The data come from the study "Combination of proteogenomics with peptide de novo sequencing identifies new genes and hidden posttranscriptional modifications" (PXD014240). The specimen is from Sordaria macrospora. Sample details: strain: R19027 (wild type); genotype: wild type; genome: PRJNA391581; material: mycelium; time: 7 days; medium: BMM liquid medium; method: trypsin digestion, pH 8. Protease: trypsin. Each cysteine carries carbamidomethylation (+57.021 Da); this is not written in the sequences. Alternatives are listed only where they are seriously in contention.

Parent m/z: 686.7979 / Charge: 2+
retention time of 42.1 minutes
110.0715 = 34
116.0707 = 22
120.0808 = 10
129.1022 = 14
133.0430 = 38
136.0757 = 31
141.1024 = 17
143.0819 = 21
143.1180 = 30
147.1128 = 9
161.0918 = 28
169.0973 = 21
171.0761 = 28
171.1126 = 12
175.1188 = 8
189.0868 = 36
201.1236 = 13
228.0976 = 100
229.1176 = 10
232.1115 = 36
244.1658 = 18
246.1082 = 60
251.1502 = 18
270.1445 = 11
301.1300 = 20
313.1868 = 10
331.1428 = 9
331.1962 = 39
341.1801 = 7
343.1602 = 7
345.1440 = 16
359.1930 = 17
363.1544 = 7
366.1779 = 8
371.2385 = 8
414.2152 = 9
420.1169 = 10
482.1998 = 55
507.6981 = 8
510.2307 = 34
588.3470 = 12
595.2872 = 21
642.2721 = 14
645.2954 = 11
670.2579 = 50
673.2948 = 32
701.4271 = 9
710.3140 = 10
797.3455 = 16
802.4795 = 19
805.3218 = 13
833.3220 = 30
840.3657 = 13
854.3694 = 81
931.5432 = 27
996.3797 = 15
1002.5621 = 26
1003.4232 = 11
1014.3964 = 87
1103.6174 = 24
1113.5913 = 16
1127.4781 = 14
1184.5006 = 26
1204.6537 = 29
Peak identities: 345.1440: y2 | 482.1998: y3 | 595.2872: y4 | 710.3140: y5 | 797.3455: y6 | 854.3694: y7 | 1014.3964: y8 | 507.6981: y8^2+ | 1127.4781: y9 | 1184.5006: y10 | 189.0868: b2 | 246.1082: b3 | 359.1930: b4 | 996.3797: y8-18 | 171.0761: b2-18 | 228.0976: b3-18 | 341.1801: b4-18 | 161.0918: a2 | 331.1962: a4 | 143.1180: int. GL-28 | 171.1126: int. GL | 201.1236: int. DL-28 | 229.1176: int. DL | 251.1502: int. LH | 301.1300: int. HY | 331.1428: int. GLC | 366.1779: int. DLH | 414.2152: int. LHY | 420.1169: int. CGSD | 110.0715: immonium H | 133.0430: immonium C(cam) | 136.0757: immonium Y
Peptide call: STGLCGSDLHYY (99%)
Formula: C59H85N15O21S | Monoisotopic mass: 1371.5765 Da | Precursor mass error: +3.4 ppm | Intensity explained: 61% | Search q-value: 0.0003 | From protein: Enoyl reductase (ER) domain-containing protein (SMACR_06812, A0A8S8ZI93) | Position in protein: 37-48 | Taxon: Sordaria macrospora | Observed mass: 1371.581 Da | Order taken from the database: S1-T2